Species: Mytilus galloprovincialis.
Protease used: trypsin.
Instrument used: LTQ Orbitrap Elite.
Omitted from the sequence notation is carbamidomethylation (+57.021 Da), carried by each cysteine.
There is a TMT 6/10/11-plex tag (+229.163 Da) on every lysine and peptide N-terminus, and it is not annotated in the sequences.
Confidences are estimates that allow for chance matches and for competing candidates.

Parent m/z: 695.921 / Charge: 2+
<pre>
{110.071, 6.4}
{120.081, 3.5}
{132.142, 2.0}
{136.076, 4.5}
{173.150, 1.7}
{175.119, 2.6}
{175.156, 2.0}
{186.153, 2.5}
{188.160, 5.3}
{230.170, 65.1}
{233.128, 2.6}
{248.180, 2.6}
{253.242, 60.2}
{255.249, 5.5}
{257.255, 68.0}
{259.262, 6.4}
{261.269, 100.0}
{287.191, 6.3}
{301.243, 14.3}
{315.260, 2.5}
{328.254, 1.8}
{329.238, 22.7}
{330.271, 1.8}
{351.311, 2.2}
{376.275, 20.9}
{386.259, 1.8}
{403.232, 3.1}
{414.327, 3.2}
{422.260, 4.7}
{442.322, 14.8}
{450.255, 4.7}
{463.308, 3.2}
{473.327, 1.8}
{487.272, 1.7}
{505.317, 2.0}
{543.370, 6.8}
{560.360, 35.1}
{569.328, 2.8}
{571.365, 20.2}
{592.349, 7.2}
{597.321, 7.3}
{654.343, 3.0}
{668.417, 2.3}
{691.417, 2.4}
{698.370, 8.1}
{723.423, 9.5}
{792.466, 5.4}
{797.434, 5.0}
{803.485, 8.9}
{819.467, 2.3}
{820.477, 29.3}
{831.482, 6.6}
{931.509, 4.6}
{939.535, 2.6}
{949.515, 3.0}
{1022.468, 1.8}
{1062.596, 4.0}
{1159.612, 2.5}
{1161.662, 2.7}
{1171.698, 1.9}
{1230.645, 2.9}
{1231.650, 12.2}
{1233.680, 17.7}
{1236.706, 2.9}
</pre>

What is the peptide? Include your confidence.
1. VLEPYPSK: almost certain, 99%

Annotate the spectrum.
immonium Y 136.08, cleaved tag 230.17, a1 301.24, b1 329.24, y1 376.28, a2 414.33, b2 442.32, y2 463.31, a3 543.37, y3 560.36, b3 571.37, b4 668.42, y4 723.42, a5 803.49, y5 820.48, b5 831.48, y6-H2O 931.51, y6 949.52, y7 1062.60